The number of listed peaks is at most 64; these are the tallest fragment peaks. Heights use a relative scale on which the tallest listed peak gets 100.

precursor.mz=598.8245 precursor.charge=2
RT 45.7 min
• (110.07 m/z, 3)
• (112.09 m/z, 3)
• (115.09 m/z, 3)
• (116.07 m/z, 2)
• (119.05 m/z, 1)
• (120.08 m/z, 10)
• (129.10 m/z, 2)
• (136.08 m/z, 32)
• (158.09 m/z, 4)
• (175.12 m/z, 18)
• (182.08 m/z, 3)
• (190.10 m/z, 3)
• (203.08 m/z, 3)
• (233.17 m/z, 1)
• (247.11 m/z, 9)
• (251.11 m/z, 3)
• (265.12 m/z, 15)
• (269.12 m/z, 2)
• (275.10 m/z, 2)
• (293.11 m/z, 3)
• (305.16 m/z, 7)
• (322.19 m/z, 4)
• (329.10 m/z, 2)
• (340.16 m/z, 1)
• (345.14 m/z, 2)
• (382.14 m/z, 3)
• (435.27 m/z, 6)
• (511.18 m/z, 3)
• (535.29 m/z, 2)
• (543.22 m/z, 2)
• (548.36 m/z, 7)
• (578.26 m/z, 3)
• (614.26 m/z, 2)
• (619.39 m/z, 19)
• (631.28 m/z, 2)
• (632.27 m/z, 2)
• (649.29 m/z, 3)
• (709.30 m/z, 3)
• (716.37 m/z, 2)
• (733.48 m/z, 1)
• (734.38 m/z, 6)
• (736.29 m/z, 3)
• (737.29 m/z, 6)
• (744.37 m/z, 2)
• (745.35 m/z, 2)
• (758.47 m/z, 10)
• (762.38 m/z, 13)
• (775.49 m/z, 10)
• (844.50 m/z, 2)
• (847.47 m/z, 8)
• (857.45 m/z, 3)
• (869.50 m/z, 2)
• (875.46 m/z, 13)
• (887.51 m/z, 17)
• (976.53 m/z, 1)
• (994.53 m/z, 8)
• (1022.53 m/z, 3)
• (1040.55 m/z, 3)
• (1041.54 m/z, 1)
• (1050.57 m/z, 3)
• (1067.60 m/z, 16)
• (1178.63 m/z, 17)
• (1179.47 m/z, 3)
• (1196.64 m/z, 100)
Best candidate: EYERAIIFR - 99%
Modifications: none; Theoretical neutral mass: 1195.6350 Da; Intensity explained: 79%; Cleavages seen: 8 of 8; Protein: Stomatin (STOM, P27105); Protein positions: 59-67; Observed mass: 1195.634 Da; Residues whose order the peaks leave open: none
Ions assigned: Imm-R-NH3 (112.09), Imm-F (120.08), Imm-Y (136.08), y1-NH3 (158.09), y1 (175.12), a2 (265.12), b2-H2O (275.10), b2 (293.11), y2-NH3 (305.16), y2 (322.19), y3 (435.27), y4 (548.36), b4 (578.26), y5 (619.39), b5-H2O (631.28), b5-NH3 (632.27), b5 (649.29), a6 (734.38), b6-H2O (744.37), b6-NH3 (745.35), y6-NH3 (758.47), b6 (762.38), y6 (775.49), a7 (847.47), b7-H2O (857.45), b7 (875.46), y7-NH3 (887.51), a8 (994.53), b8 (1022.53), y8-NH3 (1050.57), y8 (1067.60), p (1196.64)

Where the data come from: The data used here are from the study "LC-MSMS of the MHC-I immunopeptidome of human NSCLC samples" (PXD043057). Biological source: Homo sapiens. Experimental condition: material: lung tumor tissue; clinical group: non-small cell lung carcinoma; extract: MHC class I immunoprecipitation (W6/32), eluted peptides. Digestion: none; peptides measured without protease treatment. The mass spectrometer was orbitrap.